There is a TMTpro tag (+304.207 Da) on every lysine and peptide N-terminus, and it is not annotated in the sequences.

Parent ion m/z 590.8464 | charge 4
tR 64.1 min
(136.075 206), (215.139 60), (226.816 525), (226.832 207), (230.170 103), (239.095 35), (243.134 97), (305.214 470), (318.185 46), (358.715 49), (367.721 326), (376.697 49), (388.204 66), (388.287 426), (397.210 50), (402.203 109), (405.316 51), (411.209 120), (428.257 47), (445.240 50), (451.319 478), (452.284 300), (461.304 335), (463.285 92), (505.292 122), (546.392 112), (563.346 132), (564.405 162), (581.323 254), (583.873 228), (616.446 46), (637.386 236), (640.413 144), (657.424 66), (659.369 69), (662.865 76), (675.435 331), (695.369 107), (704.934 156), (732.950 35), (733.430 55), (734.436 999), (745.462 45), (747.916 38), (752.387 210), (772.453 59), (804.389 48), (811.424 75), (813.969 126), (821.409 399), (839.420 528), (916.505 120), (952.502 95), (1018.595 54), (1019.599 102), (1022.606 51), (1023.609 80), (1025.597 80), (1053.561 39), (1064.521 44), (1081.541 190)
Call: FENGSIEIKPGEK (0.99)
Molecular formula: C88[13C]21H177N19[15N]6O31
Mass error: -0.2 ppm
Backbone bonds with an ion: 11 of 12
Protein match: Pyruvate kinase (pykA, Q6MLB5)
Protein's organism: Bdellovibrio bacteriovorus
Residues whose order the peaks leave open: G11-E12
Labelled peaks:
451.319: y1
637.386: y3
734.436: y4
367.721: y4^2+
583.873: y5^2+
640.413: y6^2+
704.934: y7^2+
452.284: b1
581.323: b2
695.369: b3
752.387: b4
839.420: b5
952.502: b6
1081.541: b7
813.969: b9^2+
358.715: y4-H2O^2+
821.409: b5-H2O
1064.521: b7-NH3
811.424: a5
215.139: internal IE-CO
243.134: internal IE
546.392: internal IK
657.424: internal EIK-H2O
675.435: internal EIK
305.214: intact tag

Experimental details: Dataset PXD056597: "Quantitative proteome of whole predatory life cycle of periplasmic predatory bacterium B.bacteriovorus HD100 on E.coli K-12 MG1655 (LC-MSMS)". Sample from Bdellovibrio bacteriovorus HD100. Sample details: strain: HD100 and K-12 MG1655; material: cell pellet; genotype: wild type; medium: Ca/HEPES buffer. Digested with trypsin. The instrument used was Orbitrap Fusion Lumos.